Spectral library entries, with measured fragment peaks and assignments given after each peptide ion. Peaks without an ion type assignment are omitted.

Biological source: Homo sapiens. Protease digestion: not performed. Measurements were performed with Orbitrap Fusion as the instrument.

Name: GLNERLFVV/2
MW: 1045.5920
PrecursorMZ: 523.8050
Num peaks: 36
86.096 192 imm L/I
87.055 15 imm N
112.087 12 imm R-17
118.086 155 y1
120.081 103 imm F
143.118 154 a2
171.113 42 b2
200.139 26 int LN-28
217.155 139 y2
219.149 20 int FV-28
228.134 16 int LN
233.165 18 int LF-28
244.093 15 int NE
247.144 20 int FV
261.160 14 int LF
364.224 14 y3
400.194 25 int NER
438.751 13 y7^2
513.279 15 int LNER
542.305 15 a5
553.274 20 b5-17
570.300 151 b5
633.410 23 y5
655.389 67 a6
683.384 119 b6
762.449 36 y6
802.457 309 a7
812.443 12 b7-18
813.427 25 b7-17
830.452 668 b7
859.466 13 y7-17
876.494 322 y7
901.526 341 a8
912.490 66 b8-17
929.520 999 b8
1046.600 648 p
Probability correct: 99%